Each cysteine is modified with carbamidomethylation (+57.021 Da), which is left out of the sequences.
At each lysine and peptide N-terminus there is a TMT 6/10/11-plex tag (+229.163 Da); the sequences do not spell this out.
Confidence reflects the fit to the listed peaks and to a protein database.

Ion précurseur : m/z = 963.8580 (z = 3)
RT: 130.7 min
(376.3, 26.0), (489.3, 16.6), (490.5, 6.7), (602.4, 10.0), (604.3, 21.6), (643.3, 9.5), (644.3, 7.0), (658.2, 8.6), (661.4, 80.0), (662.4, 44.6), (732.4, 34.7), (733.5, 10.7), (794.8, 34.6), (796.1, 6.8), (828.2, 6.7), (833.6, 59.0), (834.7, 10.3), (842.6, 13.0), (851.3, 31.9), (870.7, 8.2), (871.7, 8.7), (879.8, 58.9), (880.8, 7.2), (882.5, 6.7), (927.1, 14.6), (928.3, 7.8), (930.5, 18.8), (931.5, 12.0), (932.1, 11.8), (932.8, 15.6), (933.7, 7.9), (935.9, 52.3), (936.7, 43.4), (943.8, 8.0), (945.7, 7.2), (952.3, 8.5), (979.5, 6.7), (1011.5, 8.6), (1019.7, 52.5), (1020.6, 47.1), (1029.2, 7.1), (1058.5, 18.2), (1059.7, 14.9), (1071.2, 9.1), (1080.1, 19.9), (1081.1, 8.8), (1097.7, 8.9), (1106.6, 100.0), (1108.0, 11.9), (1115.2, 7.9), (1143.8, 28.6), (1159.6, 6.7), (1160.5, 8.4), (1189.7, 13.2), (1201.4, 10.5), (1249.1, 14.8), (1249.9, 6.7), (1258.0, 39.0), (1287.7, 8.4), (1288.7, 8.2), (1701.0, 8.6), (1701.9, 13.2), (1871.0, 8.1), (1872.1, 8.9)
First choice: DGTVTNIQTGANDALGISVTAGDLK, probability 99%
Formula: C117[13C]8H211N31[15N]2O44
Theoretical neutral mass: 2888.5497 Da
Mass error: +0.9 ppm
Cleavages seen: 16 of 24
From protein: Citrate lyase alpha chain (PAPYR_9652, A0ABQ8U7X2)
Residues: 135-159
Species: Paratrimastix pyriformis
Fragment annotation:
| m/z | ion |
|---|---|
| 376.3 | y1+ |
| 489.3 | y2+ |
| 490.5 | y2+ isotope |
| 602.4 | b4+ |
| 604.3 | y3+ |
| 661.4 | y4+ |
| 662.4 | y4+ isotope |
| 732.4 | y5+ |
| 733.5 | y5+ isotope |
| 794.8 | b14++ |
| 833.6 | y6+ |
| 834.7 | y6+ isotope |
| 851.3 | b15++ |
| 870.7 | b16-H2O++ |
| 879.8 | b16++ |
| 927.1 | b17-H2O++ |
| 930.5 | b7+ |
| 931.5 | b7+ isotope |
| 935.9 | b17++ |
| 979.5 | b18++ |
| 1019.7 | y8+ |
| 1029.2 | b19++ |
| 1058.5 | b8+ |
| 1059.7 | b8+ isotope |
| 1115.2 | b21++ |
| 1143.8 | b22++ |
| 1159.6 | b9+ |
| 1189.7 | y10+ |
| 1201.4 | b23++ |
| 1249.1 | b24-H2O++ or b24-NH3++ |
| 1258.0 | b24++ |
| 1287.7 | b11+ |
| 1288.7 | b11+ isotope |
| 1871.0 | b17+ |
| 1872.1 | b17+ isotope |

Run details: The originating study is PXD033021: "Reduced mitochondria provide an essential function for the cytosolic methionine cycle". The sample under study is from Paratrimastix pyriformis. Recorded for this sample: material: cells; tmt channels: differential centrifugation subcellular fractions (LOPIT). The proteins underwent trypsin digestion. Data were collected with CID fragmentation on Orbitrap Fusion. Fragment m/z values are accurate only to about 0.5.